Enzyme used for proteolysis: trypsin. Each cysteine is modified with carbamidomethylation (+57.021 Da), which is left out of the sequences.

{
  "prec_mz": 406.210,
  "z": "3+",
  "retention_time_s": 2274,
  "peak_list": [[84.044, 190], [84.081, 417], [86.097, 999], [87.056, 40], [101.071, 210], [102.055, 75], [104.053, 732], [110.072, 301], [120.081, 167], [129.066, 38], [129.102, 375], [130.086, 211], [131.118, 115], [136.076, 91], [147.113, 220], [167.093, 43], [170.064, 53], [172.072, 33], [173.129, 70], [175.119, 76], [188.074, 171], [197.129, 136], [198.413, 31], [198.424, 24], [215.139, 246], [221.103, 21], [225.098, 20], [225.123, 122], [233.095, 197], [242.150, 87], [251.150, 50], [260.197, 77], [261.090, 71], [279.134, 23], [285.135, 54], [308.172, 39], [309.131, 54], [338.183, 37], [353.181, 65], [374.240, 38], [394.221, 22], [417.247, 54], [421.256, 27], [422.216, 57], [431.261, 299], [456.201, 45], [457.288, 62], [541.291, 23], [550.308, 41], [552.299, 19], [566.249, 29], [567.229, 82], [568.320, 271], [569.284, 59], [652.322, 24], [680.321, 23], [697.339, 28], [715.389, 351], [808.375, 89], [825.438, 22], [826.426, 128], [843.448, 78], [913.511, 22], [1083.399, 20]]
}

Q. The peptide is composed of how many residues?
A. Number of residues: 10.

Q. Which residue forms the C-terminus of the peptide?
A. Lysine (K).

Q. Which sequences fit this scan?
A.
* MELQFHGNLK, 99%

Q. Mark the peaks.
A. 84.044 (Imm-E-H2O), 84.081 (Imm-K-NH3), 86.097 (Imm-L/I), 87.056 (Imm-N), 101.071 (Imm-Q), 102.055 (Imm-E), 104.053 (Imm-M), 110.072 (Imm-H), 120.081 (Imm-F), 129.102 (y1-H2O), 130.086 (y1-NH3), 147.113 (y1), 172.072 (int. GN), 233.095 (a2), 242.150 (int. LQ), 260.197 (y2), 261.090 (b2), 285.135 (int. FH), 309.131 (int. HGN), 374.240 (y3), 422.216 (int. HGNL), 431.261 (y4), 456.201 (int. FHGN), 568.320 (y5), 715.389 (y6), 826.426 (y7-NH3), 843.448 (y7)

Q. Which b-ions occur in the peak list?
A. b2.